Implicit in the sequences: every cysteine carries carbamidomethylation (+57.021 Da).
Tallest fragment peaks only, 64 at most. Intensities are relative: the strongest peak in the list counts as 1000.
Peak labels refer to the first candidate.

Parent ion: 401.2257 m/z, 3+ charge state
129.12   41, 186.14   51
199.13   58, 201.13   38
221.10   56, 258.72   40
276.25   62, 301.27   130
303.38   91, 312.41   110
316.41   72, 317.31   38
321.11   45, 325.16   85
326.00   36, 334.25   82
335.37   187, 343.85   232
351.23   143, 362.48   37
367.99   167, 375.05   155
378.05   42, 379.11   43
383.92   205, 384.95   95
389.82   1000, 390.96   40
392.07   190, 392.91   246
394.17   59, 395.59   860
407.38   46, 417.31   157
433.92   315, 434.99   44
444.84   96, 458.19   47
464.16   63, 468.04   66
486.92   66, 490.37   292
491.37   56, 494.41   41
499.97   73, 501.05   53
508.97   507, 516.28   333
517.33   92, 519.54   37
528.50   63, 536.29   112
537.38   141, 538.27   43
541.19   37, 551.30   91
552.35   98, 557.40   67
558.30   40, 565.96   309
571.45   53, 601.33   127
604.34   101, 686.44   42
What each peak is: 395.59 -> precursor-H2O^3+ | 508.97 -> y9^2+ | 516.28 -> y5 | 565.96 -> y10^2+ | 343.85 -> b6^2+ | 417.31 -> y4 | 444.84 -> y8^2+ | 517.33 -> y5 isotope | 303.38 -> y3 | 686.44 -> b6 | 129.12 -> y1-H2O | 258.72 -> y5^2+
Suggested sequence: ANKPFQVNVGK
ID confidence: almost certain
Also possible: none found
Modifications: none
Molecular formula: C54H88N16O15
Mass error: -5.2 ppm
Share of listed intensity explained: 33%
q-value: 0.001
Order taken from the database: P4-Q6, V9-K11

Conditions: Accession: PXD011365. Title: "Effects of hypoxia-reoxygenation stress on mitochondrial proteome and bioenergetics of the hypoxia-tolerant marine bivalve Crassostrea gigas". Biological source: Magallana gigas. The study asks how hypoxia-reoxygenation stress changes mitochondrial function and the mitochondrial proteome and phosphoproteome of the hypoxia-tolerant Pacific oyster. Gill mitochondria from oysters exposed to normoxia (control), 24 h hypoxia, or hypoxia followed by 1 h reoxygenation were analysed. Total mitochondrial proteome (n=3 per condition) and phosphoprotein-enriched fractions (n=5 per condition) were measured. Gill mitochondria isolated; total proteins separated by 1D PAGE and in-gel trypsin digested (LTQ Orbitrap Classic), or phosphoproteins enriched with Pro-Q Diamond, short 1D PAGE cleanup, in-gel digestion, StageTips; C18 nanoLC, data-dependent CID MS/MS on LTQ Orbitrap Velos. Proteolytic enzyme: trypsin. Fragment tolerance: 0.5 m/z.